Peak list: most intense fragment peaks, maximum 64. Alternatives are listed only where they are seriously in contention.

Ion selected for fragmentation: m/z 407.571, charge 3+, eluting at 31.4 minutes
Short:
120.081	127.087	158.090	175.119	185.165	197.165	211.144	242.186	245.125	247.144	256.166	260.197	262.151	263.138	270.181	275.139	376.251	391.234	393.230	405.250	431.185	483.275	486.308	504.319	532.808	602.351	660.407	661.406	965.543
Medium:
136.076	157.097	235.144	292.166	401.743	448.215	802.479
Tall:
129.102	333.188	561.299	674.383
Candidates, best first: {"GVVYKIIDASR": "confident, 99%"}
Formula: C55H93N15O16; Monoisotopic mass: 1219.6925 Da; Measured neutral mass: 1219.691 Da; Order not shown by the fragments: G1-V2
Assigned peaks: 129.102 is a2 | 674.383 is y6 | 561.299 is y5 | 333.188 is y3 | 448.215 is y4 | 802.479 is y7 | 136.076 is imm Y | 235.144 is int. VY-CO | 401.743 is y7++ | 292.166 is int. YK | 157.097 is b2 | 175.119 is y1 | 483.275 is y8++ | 504.319 is int. VYKI | 405.250 is int. YKI | 393.230 is y7-NH3++ | 256.166 is b3 | 263.138 is int. VY | 245.125 is y2-NH3 | 262.151 is y2 | 391.234 is int. VYK | 965.543 is y8 | 660.407 is b6 | 431.185 is y4-NH3 | 532.808 is y9++ | 242.186 is int. KI | 158.090 is y1-NH3

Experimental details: Sample conditions: run type: standard. Method used for fragmentation: HCD. Source: synthetic peptides.